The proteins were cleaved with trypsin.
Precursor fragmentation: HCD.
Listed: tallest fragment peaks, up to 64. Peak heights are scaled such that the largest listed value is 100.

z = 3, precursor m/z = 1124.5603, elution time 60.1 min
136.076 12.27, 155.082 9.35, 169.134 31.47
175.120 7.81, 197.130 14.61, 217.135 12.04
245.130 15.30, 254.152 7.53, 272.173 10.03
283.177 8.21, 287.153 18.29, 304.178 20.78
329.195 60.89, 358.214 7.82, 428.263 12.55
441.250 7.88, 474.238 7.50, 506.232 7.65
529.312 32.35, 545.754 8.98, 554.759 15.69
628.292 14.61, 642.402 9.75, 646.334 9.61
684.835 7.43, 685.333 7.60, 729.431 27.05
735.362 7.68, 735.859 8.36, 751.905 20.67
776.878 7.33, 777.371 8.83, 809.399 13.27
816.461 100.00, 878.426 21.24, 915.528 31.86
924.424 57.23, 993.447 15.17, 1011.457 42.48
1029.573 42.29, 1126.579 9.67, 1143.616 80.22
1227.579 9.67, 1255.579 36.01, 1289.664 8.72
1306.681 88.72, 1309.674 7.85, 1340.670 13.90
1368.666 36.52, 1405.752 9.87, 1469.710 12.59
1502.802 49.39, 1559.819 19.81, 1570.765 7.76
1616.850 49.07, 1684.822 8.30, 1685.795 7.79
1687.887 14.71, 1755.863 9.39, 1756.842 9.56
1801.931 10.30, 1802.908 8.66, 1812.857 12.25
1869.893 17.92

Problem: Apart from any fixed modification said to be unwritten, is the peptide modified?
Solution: Nope.

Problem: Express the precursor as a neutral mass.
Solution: 3370.659 Da, where the mass equals 3 times (m/z − 1.00728).

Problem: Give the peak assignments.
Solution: 175.120 y1; 272.173 y2; 329.195 y3; 428.263 y4; 529.312 y5; 642.402 y6; 729.431 y7; 816.461 y8; 915.528 y9; 1029.573 y10; 1143.616 y11; 1306.681 y12; 1405.752 y13; 1502.802 y14; 751.905 y14^2+; 1559.819 y15; 1616.850 y16; 1687.887 y17; 1801.931 y18; 304.178 b2; 646.334 b6; 809.399 b7; 924.424 b8; 1011.457 b9; 506.232 b9^2+; 554.759 b10^2+; 1255.579 b11; 628.292 b11^2+; 1368.666 b12; 684.835 b12^2+; 1469.710 b13; 735.362 b13^2+; 1570.765 b14; 878.426 b16^2+; 1812.857 b17; 1869.893 b18; 1289.664 y12-NH3; 287.153 b2-NH3; 993.447 b9-H2O; 545.754 b10-H2O^2+; 776.878 b14-H2O^2+; 777.371 b14-NH3^2+; 1227.579 a11; 1340.670 a12; 155.082 internal-GP; 169.134 internal-PV-CO; 197.130 internal-PV; 217.135 internal-PF-CO; 245.130 internal-PF; 254.152 internal-GPV; 358.214 internal-PFL; 474.238 internal-PVYN; 136.076 immonium Y; 685.333 b12^2+ M+1; 735.859 b13^2+ M+1

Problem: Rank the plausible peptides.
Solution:
1. FRPSSAYDSPFLTTNAGGPVYNNVSSLTVGPR (near certain)

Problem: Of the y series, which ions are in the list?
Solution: y1, y2, y3, y4, y5, y6, y7, y8, y9, y10, y11, y12, y13, y14, y15, y16, y17 and y18.

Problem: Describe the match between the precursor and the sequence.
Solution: That is an error of +0.3 ppm, since the calculated m/z is 1124.5600.

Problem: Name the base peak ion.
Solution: The signal at m/z 816.461 corresponds to y8, namely the last 8 residues (SSLTVGPR), charge 1+.